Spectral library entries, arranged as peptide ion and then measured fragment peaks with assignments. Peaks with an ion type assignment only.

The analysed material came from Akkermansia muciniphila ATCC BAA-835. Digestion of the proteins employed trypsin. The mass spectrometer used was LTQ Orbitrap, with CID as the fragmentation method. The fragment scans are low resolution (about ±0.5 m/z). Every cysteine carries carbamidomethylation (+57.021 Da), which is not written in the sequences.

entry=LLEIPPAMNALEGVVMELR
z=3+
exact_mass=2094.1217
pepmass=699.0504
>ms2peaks
227.1 (0.08) <b2>, 417.4 (0.18) <y3>, 548.4 (0.21) <y4>, 549.4 (0.07) <y4+i>, 646.8 (0.09) <b12²⁺>,
647.4 (0.13) <y5>, 672.4 (0.06) <y12-H2O²⁺>, 681.2 (0.47) <y12²⁺>, 724.9 (0.43) <b14²⁺>, 774.3 (0.78) <b15²⁺>,
803.6 (0.19) <y7>, 814.2 (0.64) <y15²⁺>, 839.8 (0.23) <b16²⁺>, 870.5 (0.15) <y16²⁺>, 915.6 (0.09) <y8-NH3>,
935.0 (1.00) <y17²⁺>, 1050.7 (0.07) <b10>
Confidence: confident

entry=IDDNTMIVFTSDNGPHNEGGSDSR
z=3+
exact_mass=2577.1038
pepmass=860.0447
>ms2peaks
262.2 (0.05) <y2>, 541.1 (0.05) <b5-H2O>, 556.6 (0.04) <y11²⁺>, 559.1 (0.06) <b5>, 613.9 (0.14) <y12²⁺>,
671.6 (0.17) <y13²⁺>, 673.2 (0.09) <b6-NH3>, 715.2 (0.29) <y14²⁺>, 765.4 (0.38) <y15²⁺>, 786.2 (0.18) <b7-NH3>,
787.2 (0.08) <b7-NH3+i>, 830.2 (0.09) <y16-H2O²⁺ or y16-NH3²⁺>, 838.8 (0.88) <y16²⁺>, 879.6 (0.10) <b16²⁺ or y17-H2O²⁺>, 888.3 (0.85) <y17²⁺>,
936.2 (0.10) <b17²⁺ or y18-H2O²⁺>, 945.2 (1.00) <y18²⁺>, 1010.7 (0.64) <y19²⁺>, 1061.0 (0.17) <y20²⁺>, 1118.2 (0.11) <y21²⁺>,
1150.0 (0.14) <b22-H2O²⁺>, 1158.8 (0.09) <b22²⁺>, 1166.6 (0.10) <y22-H2O²⁺>, 1175.3 (0.22) <y22²⁺>, 1233.0 (0.18) <y23²⁺>
Confidence: confident